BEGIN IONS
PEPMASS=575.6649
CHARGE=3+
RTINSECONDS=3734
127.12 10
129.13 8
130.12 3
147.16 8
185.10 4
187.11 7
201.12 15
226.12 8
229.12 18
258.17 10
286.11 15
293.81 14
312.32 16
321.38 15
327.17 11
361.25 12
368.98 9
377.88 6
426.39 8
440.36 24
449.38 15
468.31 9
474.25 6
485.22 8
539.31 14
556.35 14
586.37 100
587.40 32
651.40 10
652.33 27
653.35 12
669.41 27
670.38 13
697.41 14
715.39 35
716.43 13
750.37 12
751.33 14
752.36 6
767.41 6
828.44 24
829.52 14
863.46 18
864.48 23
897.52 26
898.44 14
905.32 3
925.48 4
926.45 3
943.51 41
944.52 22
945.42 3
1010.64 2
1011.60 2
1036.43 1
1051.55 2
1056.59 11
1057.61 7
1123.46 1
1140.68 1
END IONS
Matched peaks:
  147.16 y1
  361.25 y3
  586.37 y5
  293.81 y5 2+
  715.39 y6
  828.44 y7
  943.51 y8
  1056.59 y9
  485.22 b4
  556.35 b5
  669.41 b6
  897.52 b8
  449.38 b8 2+
  1010.64 b9
  129.13 y1-H2O
  697.41 y6-H2O
  925.48 y8-H2O
  226.12 b2-H2O
  468.31 b4-NH3
  539.31 b5-NH3
  651.40 b6-H2O
  652.33 b6-NH3
  440.36 b8-H2O 2+
  587.40 y5 iso1
  653.35 b6-NH3 iso1
  670.38 b6 iso1
  716.43 y6 iso1
  829.52 y7 iso1
  898.44 b8 iso1
  944.52 y8 iso1
  1057.61 y9 iso1
Assignment: QDKIAILDIEPQTLK
Conf.: confident, 99%
Cleavages seen: 9 of 14 | Taxon: Mus musculus | Precursor neutral mass: 1723.973 Da

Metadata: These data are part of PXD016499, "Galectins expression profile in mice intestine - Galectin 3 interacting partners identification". The sample was obtained from Mus musculus. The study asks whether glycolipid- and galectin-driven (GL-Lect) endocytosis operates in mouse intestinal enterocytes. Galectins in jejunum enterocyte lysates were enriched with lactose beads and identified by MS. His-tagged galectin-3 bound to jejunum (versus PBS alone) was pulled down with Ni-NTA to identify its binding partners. Experimental condition: strain: C57BL/6; material: jejunum enterocytes. Protease: trypsin. Precursors were fragmented using HCD. MS2 resolution: low (0.5 m/z tolerance).